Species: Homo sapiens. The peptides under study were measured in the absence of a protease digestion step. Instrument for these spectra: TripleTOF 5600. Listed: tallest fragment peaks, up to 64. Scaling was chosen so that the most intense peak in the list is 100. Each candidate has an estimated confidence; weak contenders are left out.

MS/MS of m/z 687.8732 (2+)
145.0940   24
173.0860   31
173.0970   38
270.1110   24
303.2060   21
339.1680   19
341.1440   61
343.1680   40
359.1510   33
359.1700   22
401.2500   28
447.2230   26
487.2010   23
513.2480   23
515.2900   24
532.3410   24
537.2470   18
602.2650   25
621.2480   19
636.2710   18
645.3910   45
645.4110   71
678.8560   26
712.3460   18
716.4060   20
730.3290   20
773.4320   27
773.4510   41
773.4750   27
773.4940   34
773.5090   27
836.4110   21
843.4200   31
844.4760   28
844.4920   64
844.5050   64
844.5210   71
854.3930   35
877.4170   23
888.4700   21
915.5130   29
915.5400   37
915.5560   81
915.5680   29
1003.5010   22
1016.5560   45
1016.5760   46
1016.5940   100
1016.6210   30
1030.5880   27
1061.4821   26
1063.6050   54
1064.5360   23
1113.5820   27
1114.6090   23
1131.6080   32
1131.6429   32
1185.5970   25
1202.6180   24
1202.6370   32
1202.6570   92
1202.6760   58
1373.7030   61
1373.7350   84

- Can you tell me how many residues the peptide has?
  13 residues in total.

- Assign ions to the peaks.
  341.14 (b4-18), 359.15 (b4), 515.29 (y4-17), 645.41 (y5), 678.86 (p-18^2), 730.33 (b8), 773.45 (y6), 843.42 (b9), 844.51 (y7), 915.54 (y8), 1016.58 (y9), 1113.58 (y10-18), 1131.61 (y10), 1202.66 (y11)

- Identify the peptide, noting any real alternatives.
    TAADTAAQITQRK (confidence 99%)

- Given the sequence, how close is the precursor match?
  A theoretical m/z of 687.8704 puts the error at +4.0 ppm.

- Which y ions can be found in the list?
  y5, y6, y7, y8, y9, y10 and y11.